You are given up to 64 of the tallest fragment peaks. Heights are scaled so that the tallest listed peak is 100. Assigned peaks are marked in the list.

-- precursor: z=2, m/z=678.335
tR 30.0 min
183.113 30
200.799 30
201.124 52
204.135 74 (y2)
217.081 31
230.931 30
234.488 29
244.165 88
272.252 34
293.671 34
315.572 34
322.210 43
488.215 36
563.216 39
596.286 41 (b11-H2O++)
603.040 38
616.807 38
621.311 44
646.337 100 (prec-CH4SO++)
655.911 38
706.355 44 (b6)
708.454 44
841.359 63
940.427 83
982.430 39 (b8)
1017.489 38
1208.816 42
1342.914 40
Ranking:
1) TRYGLDM[Oxidation]EVAGK	90%
Molecular formula: C57H94N16O20S | Bond coverage: 3 of 11 | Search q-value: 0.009 | Taxon: Chlorobaculum tepidum

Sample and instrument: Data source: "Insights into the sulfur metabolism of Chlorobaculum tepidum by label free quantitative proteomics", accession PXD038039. Source organism: Chlorobaculum tepidum TLS. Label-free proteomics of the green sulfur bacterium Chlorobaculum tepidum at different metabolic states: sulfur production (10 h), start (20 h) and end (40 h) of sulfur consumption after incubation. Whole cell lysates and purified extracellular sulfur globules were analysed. Conditions of this sample: material: extracellular sulfur globules; time: 40 hours post incubation. Digestion: trypsin. The fragmentation method was HCD.